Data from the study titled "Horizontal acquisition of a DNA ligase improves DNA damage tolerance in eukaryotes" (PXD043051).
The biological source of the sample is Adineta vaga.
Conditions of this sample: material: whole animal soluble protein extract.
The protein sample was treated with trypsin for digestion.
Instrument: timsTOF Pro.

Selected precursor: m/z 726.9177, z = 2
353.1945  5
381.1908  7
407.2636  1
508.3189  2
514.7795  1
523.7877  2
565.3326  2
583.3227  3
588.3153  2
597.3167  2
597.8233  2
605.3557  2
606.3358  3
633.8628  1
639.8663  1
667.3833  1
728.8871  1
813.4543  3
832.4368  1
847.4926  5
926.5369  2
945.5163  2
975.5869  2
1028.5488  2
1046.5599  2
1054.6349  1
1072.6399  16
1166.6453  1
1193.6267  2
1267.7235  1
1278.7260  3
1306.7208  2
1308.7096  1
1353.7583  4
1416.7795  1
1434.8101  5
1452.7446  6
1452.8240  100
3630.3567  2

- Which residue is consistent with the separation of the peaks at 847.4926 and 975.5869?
  Between the peaks lies a gap of 128.0943, matching lysine (K), for which the residue mass is 128.0950.

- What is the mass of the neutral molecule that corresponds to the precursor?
  1451.821 Da, obtained as 2 × (m/z − 1.00728).

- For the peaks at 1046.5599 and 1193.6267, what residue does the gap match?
  gap=147.0668; residue=phenylalanine (F); residue mass=147.0684

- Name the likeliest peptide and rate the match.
  VSGHPKPEITFLK
Confidence: firm

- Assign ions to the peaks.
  {"y3": 407.2636, "y4": 508.3189, "y7": 847.4926, "y8": 975.5869, "y9": 1072.6399, "y10++": 605.3557, "y11++": 633.8628, "y12": 1353.7583, "b4": 381.1908, "b6": 606.3358, "b8": 832.4368, "b9": 945.5163, "b10": 1046.5599, "b10++": 523.7877, "b11": 1193.6267, "b11++": 597.3167, "b12": 1306.7208, "y9-H2O": 1054.6349, "b6-H2O": 588.3153, "b10-H2O": 1028.5488, "b10-H2O++": 514.7795, "a4": 353.1945, "a12": 1278.7260, "precursor": 1452.8240, "int(PKPEI)": 565.3326, "b11++ iso1": 597.8233}

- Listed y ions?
  y3, y4, y7, y8, y9, y10, y11 and y12.

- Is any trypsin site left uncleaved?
  Zero missed sites.

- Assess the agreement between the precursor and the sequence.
  +5.0 ppm, based on a calculated m/z of 726.9141.

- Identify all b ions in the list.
  b4, b6, b8, b9, b10, b11 and b12.